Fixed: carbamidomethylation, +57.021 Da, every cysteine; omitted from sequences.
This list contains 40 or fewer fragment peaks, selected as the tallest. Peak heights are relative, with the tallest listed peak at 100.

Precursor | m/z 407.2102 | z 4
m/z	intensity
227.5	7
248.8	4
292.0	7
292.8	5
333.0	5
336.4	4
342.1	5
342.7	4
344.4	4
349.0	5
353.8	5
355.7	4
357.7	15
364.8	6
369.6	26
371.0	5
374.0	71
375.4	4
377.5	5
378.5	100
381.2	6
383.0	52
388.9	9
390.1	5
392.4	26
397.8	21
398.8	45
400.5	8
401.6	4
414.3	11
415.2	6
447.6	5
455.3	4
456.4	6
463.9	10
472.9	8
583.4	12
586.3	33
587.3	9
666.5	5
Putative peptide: KKGSS[Phospho]FQTVSALHR
Posterior probability: 0.50
Competing matches: KKGS[Phospho]SFQTVSALHR, 0.40
The site of the modification is ambiguous.
Assignments under the best match:
383.0	parent-H3PO4^4+
392.4	y7^2+
456.4	y8^2+
463.9	b8-H2O^2+
583.4	y5

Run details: Origin (species): Mus musculus. The sample: material: heart; extract: phosphopeptide enrichment (Fe-IMAC); method: LTQ Orbitrap Velos, CID ion trap MS/MS. Digestion was done with trypsin. These are CID spectra. The fragment scans are low resolution (about ±0.5 m/z).